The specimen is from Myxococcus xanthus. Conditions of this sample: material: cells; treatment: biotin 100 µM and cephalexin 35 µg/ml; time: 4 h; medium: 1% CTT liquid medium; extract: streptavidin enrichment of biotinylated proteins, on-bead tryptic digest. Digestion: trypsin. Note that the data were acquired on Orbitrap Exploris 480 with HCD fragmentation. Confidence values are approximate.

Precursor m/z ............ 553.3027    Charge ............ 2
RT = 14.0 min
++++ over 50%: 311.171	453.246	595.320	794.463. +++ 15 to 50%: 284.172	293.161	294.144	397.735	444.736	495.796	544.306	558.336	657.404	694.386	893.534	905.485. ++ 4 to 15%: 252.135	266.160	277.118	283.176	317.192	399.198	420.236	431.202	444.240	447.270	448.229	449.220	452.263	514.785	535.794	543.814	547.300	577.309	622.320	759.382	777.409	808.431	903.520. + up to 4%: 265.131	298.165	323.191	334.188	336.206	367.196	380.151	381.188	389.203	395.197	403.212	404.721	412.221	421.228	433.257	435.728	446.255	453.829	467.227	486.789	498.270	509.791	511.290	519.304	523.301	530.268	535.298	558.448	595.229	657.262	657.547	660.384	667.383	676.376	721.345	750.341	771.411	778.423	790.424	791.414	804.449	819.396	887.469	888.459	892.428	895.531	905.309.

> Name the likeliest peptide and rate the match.
SLPNVPVDHK (prob. 99%)

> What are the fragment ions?
y2-H2O+ (266.160); y2+ (284.172); y5++ (298.165); y3-H2O+ (381.188); b4-NH3+ (395.197); y3+ (399.198); y7++ (404.721); b4+ (412.221); y8-H2O++ (444.240); y8-NH3++ (444.736); y8++ (453.246); y4+ (498.270); y9++ (509.791); b5+ (511.290); prec-H2O++ (544.306); y5-H2O+ (577.309); y5+ (595.320); int PNVPVD (622.320); y6-H2O+ (676.376); y6+ (694.386); y7-H2O+ (790.424); y7-NH3+ (791.414); y7+ (808.431); y8-H2O+ (887.469); y8-NH3+ (888.459); y8+ (905.485)
Likely interfering peptide: NPVHVLQAAR, charge 2, m/z 552.82; its peaks: b3+ (311.171); y3+ (317.192); b4+ (448.229); b5+ (547.300); y5+ (558.336); y6+ (657.404); b6+ (660.384); y7+ (794.463); y8+ (893.534)